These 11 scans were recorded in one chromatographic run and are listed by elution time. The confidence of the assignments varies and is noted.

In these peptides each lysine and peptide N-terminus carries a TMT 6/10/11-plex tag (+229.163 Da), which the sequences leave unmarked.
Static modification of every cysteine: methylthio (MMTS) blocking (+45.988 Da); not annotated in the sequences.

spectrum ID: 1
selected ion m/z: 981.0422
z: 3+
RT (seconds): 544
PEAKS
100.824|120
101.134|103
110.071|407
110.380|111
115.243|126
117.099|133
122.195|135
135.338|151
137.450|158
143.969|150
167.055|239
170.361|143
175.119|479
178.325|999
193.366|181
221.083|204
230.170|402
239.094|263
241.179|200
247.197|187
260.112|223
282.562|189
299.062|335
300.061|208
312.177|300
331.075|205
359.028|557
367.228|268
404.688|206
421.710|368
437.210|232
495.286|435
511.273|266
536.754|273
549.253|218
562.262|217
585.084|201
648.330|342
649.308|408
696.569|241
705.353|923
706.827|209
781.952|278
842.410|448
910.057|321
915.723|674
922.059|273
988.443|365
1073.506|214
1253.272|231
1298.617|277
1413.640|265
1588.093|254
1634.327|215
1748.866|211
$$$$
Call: HQGHS[Phospho]DDDDDDGVS[Phospho]TEHGHQAHR
Confidence: 85%
Competing matches: HQGHS[Phospho]DDDDDDGVST[Phospho]EHGHQAHR (prob. 15%)
Modifications: phosphorylation on S5 and phosphorylation on S14
From protein: Histidine-rich calcium-binding protein (Hrc, Q9WVE4)
Fragment assignments, assuming the first:
175.119 y1
312.177 y2
511.273 y4
648.330 y5
705.353 y6
842.410 y7
421.710 y7²⁺
536.754 y9²⁺
367.228 b1
495.286 b2
649.308 y12-H3PO4²⁺
706.827 y13-H3PO4²⁺
437.210 b6-H3PO4²⁺
988.443 b7-H3PO4
110.071 imm. H
230.170 intact tag

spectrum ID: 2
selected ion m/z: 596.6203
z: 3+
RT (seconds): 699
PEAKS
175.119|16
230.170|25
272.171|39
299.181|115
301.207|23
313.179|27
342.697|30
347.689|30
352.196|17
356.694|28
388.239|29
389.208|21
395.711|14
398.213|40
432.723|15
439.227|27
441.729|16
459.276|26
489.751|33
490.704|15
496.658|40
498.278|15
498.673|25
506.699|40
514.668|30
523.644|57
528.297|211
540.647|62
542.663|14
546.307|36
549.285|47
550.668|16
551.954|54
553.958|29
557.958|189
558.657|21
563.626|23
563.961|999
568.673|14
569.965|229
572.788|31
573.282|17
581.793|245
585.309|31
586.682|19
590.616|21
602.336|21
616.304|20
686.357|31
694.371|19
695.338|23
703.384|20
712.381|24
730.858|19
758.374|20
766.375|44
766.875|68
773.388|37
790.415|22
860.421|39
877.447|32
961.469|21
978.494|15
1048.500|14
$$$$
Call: ASAS[Phospho]PSTSSTSSRPR
Confidence: 98%
Modifications: phosphorylation on S4
From protein: Phosphatase and actin regulator (Phactr2, Q91VK6)
Fragment assignments:
175.119 y1
272.171 y2
602.336 y5
703.384 y6
352.196 y6²⁺
790.415 y7
395.711 y7²⁺
877.447 y8
439.227 y8²⁺
978.494 y9
489.751 y9²⁺
581.793 y11²⁺
301.207 b1
388.239 b2
459.276 b3
498.278 y4-NH3
585.309 y5-NH3
686.357 y6-NH3
773.388 y7-NH3
860.421 y8-NH3
961.469 y9-NH3
1048.500 y10-NH3
572.788 y11-H2O²⁺
573.282 y11-NH3²⁺
616.304 y12-H3PO4²⁺
695.338 y14-H3PO4²⁺
528.297 b4-H3PO4
712.381 b6-H3PO4
563.961 prec-H3PO4³⁺
590.616 prec-H2O³⁺
230.170 intact tag

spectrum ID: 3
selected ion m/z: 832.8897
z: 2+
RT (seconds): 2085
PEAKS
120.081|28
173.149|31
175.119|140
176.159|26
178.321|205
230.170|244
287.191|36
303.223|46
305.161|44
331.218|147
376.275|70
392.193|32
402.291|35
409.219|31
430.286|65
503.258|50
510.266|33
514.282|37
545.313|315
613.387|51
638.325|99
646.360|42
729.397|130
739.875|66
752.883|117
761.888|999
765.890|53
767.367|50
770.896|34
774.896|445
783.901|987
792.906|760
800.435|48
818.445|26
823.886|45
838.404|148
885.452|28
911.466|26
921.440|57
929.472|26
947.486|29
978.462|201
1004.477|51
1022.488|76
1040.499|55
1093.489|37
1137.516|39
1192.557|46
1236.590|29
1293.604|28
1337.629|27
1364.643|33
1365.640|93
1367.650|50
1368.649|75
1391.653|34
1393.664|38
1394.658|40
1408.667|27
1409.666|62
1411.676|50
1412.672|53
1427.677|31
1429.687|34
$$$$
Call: TVDTT[Phospho]AEQTSFR
Confidence: 99%
Modifications: phosphorylation on T5
From protein: Titin (Ttn, A2ASS6)
Fragment assignments:
175.119 y1
409.219 y3
510.266 y4
638.325 y5
767.367 y6
838.404 y7
331.218 b1
430.286 b2
545.313 b3
646.360 b4
305.161 y2-NH3
392.193 y3-NH3
921.440 y8-H3PO4
1022.488 y9-H3PO4
1236.590 y11-H3PO4
729.397 b5-H3PO4
800.435 b6-H3PO4
929.472 b7-H3PO4
303.223 a1
402.291 a2
783.901 prec-H3PO4²⁺
823.886 prec-H2O²⁺
120.081 imm. F
230.170 intact tag

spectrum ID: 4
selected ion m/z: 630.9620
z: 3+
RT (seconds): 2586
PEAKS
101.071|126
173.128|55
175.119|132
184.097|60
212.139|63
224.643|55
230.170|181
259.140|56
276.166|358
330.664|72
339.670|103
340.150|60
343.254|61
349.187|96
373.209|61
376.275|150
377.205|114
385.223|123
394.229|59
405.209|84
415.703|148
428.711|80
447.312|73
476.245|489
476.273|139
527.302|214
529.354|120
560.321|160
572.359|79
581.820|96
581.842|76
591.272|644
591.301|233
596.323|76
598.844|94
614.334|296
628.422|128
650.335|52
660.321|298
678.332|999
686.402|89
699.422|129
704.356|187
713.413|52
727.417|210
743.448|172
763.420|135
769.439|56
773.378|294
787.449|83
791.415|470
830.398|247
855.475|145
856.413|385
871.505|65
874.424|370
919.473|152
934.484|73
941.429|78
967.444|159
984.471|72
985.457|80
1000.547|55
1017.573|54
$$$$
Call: M[Oxidation]VDSLQTS[Phospho]LDAETR
Confidence: 98%
Modifications: oxidation on M1 and phosphorylation on S8
Fragment assignments:
175.119 y1
276.166 y2
405.209 y3
476.245 y4
591.272 y5
704.356 y6
377.205 b1
476.273 b2
591.301 b3
678.332 b4
791.415 b5
919.473 b6
259.140 y2-NH3
773.378 y7-H3PO4
874.424 y8-H3PO4
527.302 b3-CH4SO
614.334 b4-CH4SO
660.321 b4-H2O
727.417 b5-CH4SO
855.475 b6-CH4SO
650.335 a4
763.420 a5
101.071 imm. Q
230.170 intact tag

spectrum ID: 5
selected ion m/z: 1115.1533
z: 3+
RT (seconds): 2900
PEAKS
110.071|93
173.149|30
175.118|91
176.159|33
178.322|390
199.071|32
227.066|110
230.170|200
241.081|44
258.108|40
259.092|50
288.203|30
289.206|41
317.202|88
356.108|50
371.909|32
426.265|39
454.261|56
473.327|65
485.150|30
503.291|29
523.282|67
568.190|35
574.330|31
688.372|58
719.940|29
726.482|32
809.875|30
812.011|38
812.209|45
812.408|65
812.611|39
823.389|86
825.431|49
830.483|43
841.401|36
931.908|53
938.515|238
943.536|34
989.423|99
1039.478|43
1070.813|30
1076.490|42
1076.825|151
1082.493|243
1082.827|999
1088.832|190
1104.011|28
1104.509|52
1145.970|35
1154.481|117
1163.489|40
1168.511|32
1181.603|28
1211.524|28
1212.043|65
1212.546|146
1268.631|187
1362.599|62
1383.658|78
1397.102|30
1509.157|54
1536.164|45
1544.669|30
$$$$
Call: SHS[Phospho]ANDSEEFFREDDSGADLHNATNLR
Confidence: 90%
Competing matches: SHSANDS[Phospho]EEFFREDDSGADLHNATNLR (prob. 5%)
Modifications: phosphorylation on S3
Fragment assignments, assuming the first:
175.118 y1
288.203 y2
503.291 y4
574.330 y5
688.372 y6
825.431 y7
938.515 y8
1181.603 y11
1268.631 y12
1383.658 y13
1039.478 y18²⁺
1104.011 y19²⁺
1212.043 y21²⁺
317.202 b1
454.261 b2
523.282 b3-H3PO4
823.389 b6-H3PO4
809.875 b12-H3PO4²⁺
931.908 b14-H3PO4²⁺
989.423 b15-H3PO4²⁺
1154.481 b19-H3PO4²⁺
289.206 a1
426.265 a2
1082.493 prec-H3PO4³⁺
110.071 imm. H
230.170 intact tag
1104.509 y19²⁺ M+1
1212.546 y21²⁺ M+1

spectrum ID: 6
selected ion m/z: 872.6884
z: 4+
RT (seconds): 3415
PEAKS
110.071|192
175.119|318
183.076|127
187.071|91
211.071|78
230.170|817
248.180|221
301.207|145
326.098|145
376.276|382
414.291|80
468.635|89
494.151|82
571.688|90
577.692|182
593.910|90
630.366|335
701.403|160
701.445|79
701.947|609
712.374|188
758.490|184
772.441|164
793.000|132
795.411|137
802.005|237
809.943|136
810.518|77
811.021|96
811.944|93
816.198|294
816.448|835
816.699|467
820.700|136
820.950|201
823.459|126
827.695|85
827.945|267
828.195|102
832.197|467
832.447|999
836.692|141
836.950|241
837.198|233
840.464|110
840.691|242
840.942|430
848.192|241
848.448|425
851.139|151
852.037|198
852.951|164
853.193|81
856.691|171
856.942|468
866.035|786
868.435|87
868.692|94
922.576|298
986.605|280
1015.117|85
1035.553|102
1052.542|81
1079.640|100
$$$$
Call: AITDAAM[Oxidation]M[Oxidation]AEELKKEQDT[Phospho]SAHLER
Confidence: 85%
Competing matches: AITDAAM[Oxidation]M[Oxidation]AEELKKEQDTS[Phospho]AHLER (prob. 5%)
Modifications: oxidation on M7, oxidation on M8 and phosphorylation on T18
Fragment assignments, assuming the first:
175.119 y1
712.374 y6
301.207 b1
414.291 b2
630.366 b4
701.403 b5
772.441 b6
795.411 y7-H3PO4
848.192 prec-H3PO4⁴⁺
856.691 prec-CH4SO⁴⁺
868.435 prec-NH3⁴⁺
110.071 imm. H
230.170 intact tag
848.448 prec-H3PO4⁴⁺ M+1
856.942 prec-CH4SO⁴⁺ M+1
868.692 prec-NH3⁴⁺ M+1

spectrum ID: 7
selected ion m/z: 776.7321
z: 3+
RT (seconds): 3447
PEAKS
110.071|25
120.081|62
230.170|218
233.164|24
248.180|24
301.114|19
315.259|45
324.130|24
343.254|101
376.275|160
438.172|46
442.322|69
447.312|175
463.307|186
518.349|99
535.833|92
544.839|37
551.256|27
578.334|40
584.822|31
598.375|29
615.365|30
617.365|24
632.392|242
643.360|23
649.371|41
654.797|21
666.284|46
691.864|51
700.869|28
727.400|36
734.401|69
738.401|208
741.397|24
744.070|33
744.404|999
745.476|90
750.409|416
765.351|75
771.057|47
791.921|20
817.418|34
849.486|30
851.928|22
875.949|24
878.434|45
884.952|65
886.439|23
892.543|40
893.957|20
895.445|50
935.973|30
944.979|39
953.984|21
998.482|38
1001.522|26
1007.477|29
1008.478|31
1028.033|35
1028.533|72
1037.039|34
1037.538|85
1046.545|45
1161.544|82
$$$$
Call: IVSS[Phospho]KDYCVTANSK
Confidence: 50%
Competing matches: IVS[Phospho]SKDYCVTANSK (prob. 50%)
From protein: L-lactate dehydrogenase A chain (Ldha, P06151)
Fragment assignments, assuming the first:
376.275 y1
463.307 y2
343.254 b1
442.322 b2
584.822 b6²⁺
598.375 b4-H3PO4
535.833 b6-H3PO4²⁺
617.365 b7-H3PO4²⁺
691.864 b8-H3PO4²⁺
741.397 b9-H3PO4²⁺
791.921 b10-H3PO4²⁺
315.259 a1
744.070 prec-H3PO4³⁺
771.057 prec-NH3³⁺
230.170 intact tag

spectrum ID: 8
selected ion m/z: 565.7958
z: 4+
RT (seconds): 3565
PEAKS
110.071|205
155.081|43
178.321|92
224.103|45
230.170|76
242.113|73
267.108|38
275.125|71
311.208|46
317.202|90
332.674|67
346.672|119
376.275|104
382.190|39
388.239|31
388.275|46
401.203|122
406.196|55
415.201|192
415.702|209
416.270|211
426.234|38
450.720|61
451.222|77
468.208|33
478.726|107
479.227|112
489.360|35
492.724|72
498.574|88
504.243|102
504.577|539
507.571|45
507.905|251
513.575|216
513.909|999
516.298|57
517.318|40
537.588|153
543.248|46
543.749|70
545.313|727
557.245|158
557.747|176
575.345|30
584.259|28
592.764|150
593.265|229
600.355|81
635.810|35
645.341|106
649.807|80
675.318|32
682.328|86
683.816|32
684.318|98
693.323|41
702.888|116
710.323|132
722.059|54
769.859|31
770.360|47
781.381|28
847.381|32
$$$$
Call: GTQEIT[Phospho]GDDRFELIK
Confidence: 90%
Modifications: phosphorylation on T6
From protein: Titin (Ttn, A2ASS6)
Fragment assignments:
376.275 y1
489.360 y2
575.345 y7²⁺
388.239 b2
516.298 b3
645.341 b4
702.888 y10-H3PO4²⁺
230.170 intact tag

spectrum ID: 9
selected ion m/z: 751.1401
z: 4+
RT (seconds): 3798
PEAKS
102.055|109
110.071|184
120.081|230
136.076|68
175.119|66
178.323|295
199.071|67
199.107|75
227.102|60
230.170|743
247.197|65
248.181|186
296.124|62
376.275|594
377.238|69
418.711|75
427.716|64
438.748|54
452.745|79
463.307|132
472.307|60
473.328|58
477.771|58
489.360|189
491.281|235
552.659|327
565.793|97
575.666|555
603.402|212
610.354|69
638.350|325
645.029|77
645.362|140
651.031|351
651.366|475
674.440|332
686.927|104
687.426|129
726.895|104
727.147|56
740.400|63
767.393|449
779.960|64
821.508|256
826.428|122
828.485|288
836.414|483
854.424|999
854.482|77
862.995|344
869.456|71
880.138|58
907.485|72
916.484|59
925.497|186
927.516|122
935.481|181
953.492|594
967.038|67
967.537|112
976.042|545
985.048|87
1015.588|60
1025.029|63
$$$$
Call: FNFESVPES[Phospho]PGEKGHFANLK
Confidence: 99%
Modifications: phosphorylation on S9
From protein: Trafficking protein particle complex subunit 9 (Trappc9, Q3U0M1)
Fragment assignments:
376.275 y1
489.360 y2
603.402 y3
674.440 y4
821.508 y5
1015.588 y7
686.927 y8²⁺
779.960 y10²⁺
828.485 y11²⁺
552.659 y11³⁺
1025.029 y14²⁺
377.238 b1
491.281 b2
638.350 b3
767.393 b4
854.424 b5
953.492 b6
862.995 y12-H3PO4²⁺
927.516 y13-H3PO4²⁺
976.042 y14-H3PO4²⁺
836.414 b5-H2O
935.481 b6-H2O
610.354 a3
826.428 a5
925.497 a6
199.107 int PE-CO
227.102 int PE
102.055 imm. E
110.071 imm. H
120.081 imm. F
230.170 intact tag
687.426 y8²⁺ M+1

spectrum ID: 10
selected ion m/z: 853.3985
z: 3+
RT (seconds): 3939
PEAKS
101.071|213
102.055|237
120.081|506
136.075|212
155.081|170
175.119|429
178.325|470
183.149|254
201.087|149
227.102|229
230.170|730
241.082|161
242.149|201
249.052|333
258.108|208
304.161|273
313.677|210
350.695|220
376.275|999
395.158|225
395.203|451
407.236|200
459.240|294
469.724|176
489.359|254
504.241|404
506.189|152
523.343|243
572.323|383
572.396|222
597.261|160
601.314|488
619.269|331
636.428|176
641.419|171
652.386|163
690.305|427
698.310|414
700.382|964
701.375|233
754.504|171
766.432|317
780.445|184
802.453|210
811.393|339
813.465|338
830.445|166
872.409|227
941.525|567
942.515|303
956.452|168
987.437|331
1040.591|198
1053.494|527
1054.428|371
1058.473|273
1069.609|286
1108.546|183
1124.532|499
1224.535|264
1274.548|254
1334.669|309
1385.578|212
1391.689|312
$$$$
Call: SNTS[Phospho]PEELGPLANQLTSDYGR
Confidence: 60%
Competing matches: SNT[Phospho]SPEELGPLANQLTSDYGR (prob. 25%); S[Phospho]NTSPEELGPLANQLTSDYGR (prob. 5%)
From protein: Talin-1 (Tln1, P26039)
Fragment assignments, assuming the first:
175.119 y1
395.203 y3
597.261 y5
698.310 y6
811.393 y7
1053.494 y9
1124.532 y10
1334.669 y12
1391.689 y13
1054.428 b7
1224.535 b9
601.314 b4-H3PO4
956.452 b7-H3PO4
101.071 imm. Q
102.055 imm. E
136.075 imm. Y
230.170 intact tag

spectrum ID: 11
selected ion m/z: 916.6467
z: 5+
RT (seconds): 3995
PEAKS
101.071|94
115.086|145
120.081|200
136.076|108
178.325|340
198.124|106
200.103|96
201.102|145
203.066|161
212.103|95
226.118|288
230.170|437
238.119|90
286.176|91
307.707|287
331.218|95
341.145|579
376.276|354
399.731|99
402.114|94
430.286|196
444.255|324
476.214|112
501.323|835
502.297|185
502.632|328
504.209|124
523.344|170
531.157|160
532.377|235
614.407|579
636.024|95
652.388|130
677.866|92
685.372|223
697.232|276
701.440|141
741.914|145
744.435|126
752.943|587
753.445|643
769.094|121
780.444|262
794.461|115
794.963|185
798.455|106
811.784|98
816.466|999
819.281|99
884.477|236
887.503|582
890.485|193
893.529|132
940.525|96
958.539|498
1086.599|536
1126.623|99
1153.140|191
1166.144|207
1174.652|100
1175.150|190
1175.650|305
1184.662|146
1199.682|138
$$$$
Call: TVAISDAAQLPQDYCTT[Phospho]PGGTLFSTT[Phospho]PGGTRIIYDRK
Confidence: 45%
Competing matches: TVAISDAAQLPQDY[Phospho]CTTPGGTLFSTT[Phospho]PGGTRIIYDRK (prob. 20%); TVAISDAAQLPQDYCT[Phospho]TPGGTLFSTT[Phospho]PGGTRIIYDRK (prob. 10%)
Fragment assignments, assuming the first:
376.276 y1
532.377 y2
752.943 y11²⁺
502.297 y11³⁺
331.218 b1
430.286 b2
501.323 b3
614.407 b4
701.440 b5
816.466 b6
887.503 b7
958.539 b8
1086.599 b9
1199.682 b10
744.435 y11-NH3²⁺
794.461 y12-H3PO4²⁺
1174.652 y20-H3PO4²⁺
798.455 b6-H2O
940.525 b8-H2O
198.124 int PQ-CO
200.103 int AQ
203.066 int SD
212.103 int PGG
226.118 int PQ
341.145 int PQD
504.209 int PQDY
101.071 imm. Q
120.081 imm. F
136.076 imm. Y
230.170 intact tag
502.632 y11³⁺ M+1
753.445 y11²⁺ M+1
794.963 y12-H3PO4²⁺ M+1
1175.150 y20-H3PO4²⁺ M+1
1175.650 y20-H3PO4²⁺ M+2

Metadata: Organism: Mus musculus. Protease for the digest: trypsin. Mass spectrometer used: Orbitrap Fusion Lumos.